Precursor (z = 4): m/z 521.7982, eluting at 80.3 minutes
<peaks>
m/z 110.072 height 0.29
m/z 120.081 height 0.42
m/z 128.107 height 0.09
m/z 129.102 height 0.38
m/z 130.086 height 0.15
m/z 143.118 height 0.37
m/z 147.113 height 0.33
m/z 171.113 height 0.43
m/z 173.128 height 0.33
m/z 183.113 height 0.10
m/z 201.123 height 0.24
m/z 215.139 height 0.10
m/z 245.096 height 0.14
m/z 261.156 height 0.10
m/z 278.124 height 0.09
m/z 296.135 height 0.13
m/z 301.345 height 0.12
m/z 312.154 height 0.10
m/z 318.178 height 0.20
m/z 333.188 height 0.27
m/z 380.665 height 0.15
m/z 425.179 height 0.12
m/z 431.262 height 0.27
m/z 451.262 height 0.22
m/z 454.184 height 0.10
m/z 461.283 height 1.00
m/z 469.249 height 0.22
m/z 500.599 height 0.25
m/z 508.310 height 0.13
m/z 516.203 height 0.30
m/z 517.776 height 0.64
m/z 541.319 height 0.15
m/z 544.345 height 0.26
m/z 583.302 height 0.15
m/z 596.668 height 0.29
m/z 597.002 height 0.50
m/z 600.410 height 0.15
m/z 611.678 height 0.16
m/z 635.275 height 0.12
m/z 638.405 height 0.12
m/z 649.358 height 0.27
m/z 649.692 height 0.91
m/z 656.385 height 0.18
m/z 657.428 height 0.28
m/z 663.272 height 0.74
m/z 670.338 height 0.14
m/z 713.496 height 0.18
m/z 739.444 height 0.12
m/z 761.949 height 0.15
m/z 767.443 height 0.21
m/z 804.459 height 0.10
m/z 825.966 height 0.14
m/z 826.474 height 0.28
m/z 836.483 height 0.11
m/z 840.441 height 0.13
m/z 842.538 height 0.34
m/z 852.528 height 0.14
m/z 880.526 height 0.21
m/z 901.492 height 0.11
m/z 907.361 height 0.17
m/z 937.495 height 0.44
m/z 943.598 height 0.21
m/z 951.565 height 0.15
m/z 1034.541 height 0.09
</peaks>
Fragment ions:
ion	m/z
y1+ +K	147.113
y5+	583.302
y6+ +S	670.338
y8+ +GI	840.441
y9+ +P	937.495
y9++	469.249
y10+ +P	1034.541
y10++	517.776
b2+ +VA	171.113
b7+	739.444
y1-H2O+	129.102
y1-NH3+	130.086
a2+	143.118
imm. H	110.072
Likeliest peptide: VALEGLRPTIPPGISPHVCK, probability 0.90
Mods: none | Elemental formula: C94H158N26O25S | Error: +1.2 ppm | Intensity explained: 25% | Source protein: Scaffold protein ILK (Ilk, O55222) | Residues: 404-423 | Residues whose order the peaks leave open: V1-A2, L3-R7, P8-I10, G13-I14, P16-C19

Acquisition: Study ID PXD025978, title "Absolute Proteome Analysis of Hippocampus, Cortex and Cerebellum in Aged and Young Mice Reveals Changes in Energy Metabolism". The sample was sourced from Mus musculus. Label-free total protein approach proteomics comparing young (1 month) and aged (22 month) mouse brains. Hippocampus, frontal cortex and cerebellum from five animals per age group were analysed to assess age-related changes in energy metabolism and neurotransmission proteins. Conditions of this sample: strain: C57BL/10J; extract: SDS lysate, MED FASP LysC and trypsin digest. Enzymatic digestion was performed using trypsin. Instrument = Q Exactive HF; fragmentation = HCD.